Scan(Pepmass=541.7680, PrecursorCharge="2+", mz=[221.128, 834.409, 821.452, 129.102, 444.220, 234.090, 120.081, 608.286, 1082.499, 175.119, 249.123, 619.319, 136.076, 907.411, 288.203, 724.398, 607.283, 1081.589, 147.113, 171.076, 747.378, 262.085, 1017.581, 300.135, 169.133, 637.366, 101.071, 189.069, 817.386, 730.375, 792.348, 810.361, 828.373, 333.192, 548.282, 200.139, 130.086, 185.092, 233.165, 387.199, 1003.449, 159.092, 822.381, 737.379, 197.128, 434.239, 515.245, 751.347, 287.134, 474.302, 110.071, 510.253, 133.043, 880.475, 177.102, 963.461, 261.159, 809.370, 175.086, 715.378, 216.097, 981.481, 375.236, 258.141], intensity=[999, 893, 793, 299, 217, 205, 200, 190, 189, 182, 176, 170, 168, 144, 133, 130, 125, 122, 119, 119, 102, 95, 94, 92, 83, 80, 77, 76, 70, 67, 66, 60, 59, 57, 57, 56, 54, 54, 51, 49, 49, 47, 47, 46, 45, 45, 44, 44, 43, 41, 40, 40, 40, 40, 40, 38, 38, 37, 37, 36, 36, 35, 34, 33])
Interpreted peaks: 147.11 (y1) | 333.19 (y2) | 434.24 (y3) | 548.28 (y4) | 619.32 (y5) | 747.38 (y6) | 834.41 (y7) | 981.48 (y8) | 249.12 (b2) | 129.10 (y1-H2O) | 130.09 (y1-NH3) | 817.39 (y7-NH3) | 963.46 (y8-H2O) | 221.13 (a2) | 287.13 (int(SQA)) | 101.07 (Q immonium) | 120.08 (F immonium) | 159.09 (W immonium)
Top candidate: TFSQANTWK
Confidence: very strong
Elemental formula: C49H71N13O15; Precursor mass error: +2.0 ppm; Intensity explained: 44%; Bonds covered: 8 of 8; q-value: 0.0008; Observed mass: 1081.521 Da; Stretches of unproven order: none

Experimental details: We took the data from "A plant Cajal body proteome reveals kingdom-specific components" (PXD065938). Biological source: Nicotiana benthamiana. The study isolates plant Cajal bodies from Nicotiana benthamiana leaves by fluorescence-activated nuclei and particle sorting of coilin-GFP-labelled particles and profiles them by label-free proteomics against nuclear input and negative-control samples. TurboID proximity labelling with Cajal body proteins as baits, against free TurboID, complements the isolated proteome. The deposited runs are search-engine peak list partitions, each pooling spectra from all samples of one experiment. Protein digestion was performed with trypsin. Fragment m/z values are singly charged equivalents where a charge could be assigned, and as recorded otherwise.